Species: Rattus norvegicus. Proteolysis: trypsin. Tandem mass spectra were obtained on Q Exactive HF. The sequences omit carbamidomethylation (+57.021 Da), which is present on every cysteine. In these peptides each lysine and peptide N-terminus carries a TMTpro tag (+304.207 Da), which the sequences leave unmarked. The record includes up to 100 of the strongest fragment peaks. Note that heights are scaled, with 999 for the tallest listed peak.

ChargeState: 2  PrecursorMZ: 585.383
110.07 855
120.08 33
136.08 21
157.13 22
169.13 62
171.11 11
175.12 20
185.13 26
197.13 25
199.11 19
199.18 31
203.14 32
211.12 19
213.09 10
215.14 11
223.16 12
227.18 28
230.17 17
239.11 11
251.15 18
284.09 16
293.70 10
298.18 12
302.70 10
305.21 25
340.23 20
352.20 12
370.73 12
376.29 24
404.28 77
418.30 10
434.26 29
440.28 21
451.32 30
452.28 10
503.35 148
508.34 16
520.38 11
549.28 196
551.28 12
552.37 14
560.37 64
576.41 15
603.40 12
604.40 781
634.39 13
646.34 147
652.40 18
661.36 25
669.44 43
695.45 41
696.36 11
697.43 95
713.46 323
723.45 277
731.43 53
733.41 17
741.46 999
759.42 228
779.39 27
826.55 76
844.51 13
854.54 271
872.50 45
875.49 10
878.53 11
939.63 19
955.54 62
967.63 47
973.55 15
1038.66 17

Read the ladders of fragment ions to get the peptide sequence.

Precursor m/z 585.383 at 2+ works out to 1168.751 Da neutral mass.

b ladder, starting at 1.007 for a proton, read from the N-terminus:
b1 404.28: +403.27 = V with the terminal +304.21
b2 503.35: +99.07 = V
b3 604.40: +101.05 = T
b4 741.46: +137.06 = H
b5 854.54: +113.08 = L/I
b6 967.63: +113.09 = L/I
b7 1038.66: +71.03 = A
The whole peptide (MH+ - H2O) lies 113.09 above the last b ion, matching L/I

VVTHLLAL matches; calculated mass 1168.750 Da. The steps do not tell L from I, so the letters chosen there are not shown by the ladders.

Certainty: secure
Ions assigned: Imm-H at 110.07; y2-H2O at 185.13; int. LL-CO at 199.18; y2 at 203.14; int. TH-CO at 211.12; int. HL-CO at 223.16; int. LL at 227.18; int. TH at 239.11; int. HL at 251.15; whole tag at 305.21; int. THL at 352.20; a1 at 376.29; b1 at 404.28; b2 at 503.35; a3 at 576.41; b3 at 604.40; a4 at 713.46; b4-H2O at 723.45; b4 at 741.46; a5 at 826.55; b5 at 854.54; a6 at 939.63; b6 at 967.63; b7 at 1038.66